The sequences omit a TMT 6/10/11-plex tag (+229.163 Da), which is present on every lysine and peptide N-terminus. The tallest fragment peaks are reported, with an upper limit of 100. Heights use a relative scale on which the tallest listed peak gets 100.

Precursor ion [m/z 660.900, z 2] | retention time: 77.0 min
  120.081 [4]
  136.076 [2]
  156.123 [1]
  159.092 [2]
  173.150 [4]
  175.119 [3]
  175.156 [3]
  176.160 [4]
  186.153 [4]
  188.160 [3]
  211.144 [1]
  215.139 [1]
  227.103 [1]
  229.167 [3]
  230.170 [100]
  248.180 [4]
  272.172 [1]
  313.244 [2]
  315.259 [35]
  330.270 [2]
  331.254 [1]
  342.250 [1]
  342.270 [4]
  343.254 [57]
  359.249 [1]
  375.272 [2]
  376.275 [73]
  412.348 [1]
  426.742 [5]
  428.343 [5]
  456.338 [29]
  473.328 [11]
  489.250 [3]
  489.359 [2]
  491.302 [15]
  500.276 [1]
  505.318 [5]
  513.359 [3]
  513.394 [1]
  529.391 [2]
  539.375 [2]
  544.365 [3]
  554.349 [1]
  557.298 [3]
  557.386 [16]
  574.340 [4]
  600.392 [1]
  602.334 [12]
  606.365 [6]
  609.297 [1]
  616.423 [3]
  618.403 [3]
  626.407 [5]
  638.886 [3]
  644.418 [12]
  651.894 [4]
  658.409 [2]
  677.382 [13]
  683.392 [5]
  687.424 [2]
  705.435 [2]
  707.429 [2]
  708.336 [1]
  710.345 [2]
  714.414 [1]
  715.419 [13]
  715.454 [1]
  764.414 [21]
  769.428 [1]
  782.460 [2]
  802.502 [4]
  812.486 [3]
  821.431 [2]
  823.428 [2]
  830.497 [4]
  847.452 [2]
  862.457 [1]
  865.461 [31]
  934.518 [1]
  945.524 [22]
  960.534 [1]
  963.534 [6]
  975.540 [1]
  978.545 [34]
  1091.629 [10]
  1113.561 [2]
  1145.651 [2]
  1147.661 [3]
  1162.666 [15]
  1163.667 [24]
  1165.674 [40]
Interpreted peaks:
ion	m/z
imm W	159.092
int(IT)	215.139
whole tag	230.170
a1	315.259
b1	343.254
y1-NH3	359.249
y1	376.275
a2	428.343
b2	456.338
y2	491.302
a3	529.391
b3-H2O	539.375
b3	557.386
a4	616.423
b4-H2O	626.407
b4	644.418
prec-H2O++	651.894
y3	677.382
y4	764.414
a5	802.502
b5-H2O	812.486
b5	830.497
y5-H2O	847.452
y5	865.461
b6	945.524
y6-H2O	960.534
y6	978.545
Best match: IITSWDK
Reliability: confident
Modified residues: only the fixed ones; Formula: C56[13C]8H103N11[15N]2O16; Calculated monoisotopic mass: 1319.7855 Da; Share of listed intensity explained: 65%; Bonds covered: 6 of 6; Neutral mass: 1319.785 Da

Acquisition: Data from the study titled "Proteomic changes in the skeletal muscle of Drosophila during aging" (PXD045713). Species of origin: Drosophila melanogaster. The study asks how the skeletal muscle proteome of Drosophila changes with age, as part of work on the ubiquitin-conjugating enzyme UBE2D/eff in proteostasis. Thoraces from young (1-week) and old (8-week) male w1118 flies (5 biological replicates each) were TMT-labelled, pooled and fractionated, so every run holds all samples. The digest was prepared with trypsin. How were the spectra acquired? On Orbitrap Fusion, using HCD.